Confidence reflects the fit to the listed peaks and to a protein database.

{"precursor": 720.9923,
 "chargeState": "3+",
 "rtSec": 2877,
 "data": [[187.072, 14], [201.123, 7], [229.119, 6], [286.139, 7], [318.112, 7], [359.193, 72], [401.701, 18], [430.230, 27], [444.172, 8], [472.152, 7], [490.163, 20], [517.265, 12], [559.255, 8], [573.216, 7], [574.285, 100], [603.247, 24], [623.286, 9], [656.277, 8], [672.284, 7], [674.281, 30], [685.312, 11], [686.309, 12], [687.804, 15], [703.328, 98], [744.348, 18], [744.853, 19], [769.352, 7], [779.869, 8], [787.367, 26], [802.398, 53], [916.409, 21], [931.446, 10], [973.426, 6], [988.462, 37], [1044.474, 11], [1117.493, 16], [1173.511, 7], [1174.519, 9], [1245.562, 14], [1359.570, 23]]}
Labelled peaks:
- 359.193: y3
- 430.230: y4
- 517.265: y5
- 574.285: y6
- 703.328: y7
- 802.398: y8
- 401.701: y8(2+)
- 931.446: y9
- 988.462: y10
- 1117.493: y11
- 559.255: y11(2+)
- 1245.562: y13
- 623.286: y13(2+)
- 687.804: y14(2+)
- 744.348: y15(2+)
- 779.869: y16(2+)
- 490.163: b5
- 603.247: b6
- 674.281: b7
- 787.367: b8
- 916.409: b9
- 973.426: b10
- 1044.474: b11
- 1173.511: b12
- 1359.570: b14
- 685.312: y7-H2O
- 472.152: b5-H2O
- 656.277: b7-H2O
- 769.352: b8-H2O
- 187.072: int GE
- 201.123: int Q(+0.98)V-CO
- 229.119: int Q(+0.98)V
- 286.139: int GQ(+0.98)V
- 318.112: int MGE
- 744.853: y15(2+) iso1
- 1174.519: b12 iso1
Peptide call: GDMGELALEGAEGQ(+0.98)VEGSAPDK [firm, 99%]
Molecular formula: C88H141N23O38S
Precursor error: +1.0 ppm
Matched intensity: 96%
Backbone bonds with an ion: 15 of 21
From protein: cAMP-dependent protein kinase inhibitor gamma (PKIG, Q9Y2B9)
Position in protein: 40-61
Organism: Homo sapiens
Observed mass: 2159.955 Da

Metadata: The biological source of the sample is Homo sapiens. Precursors were fragmented using HCD.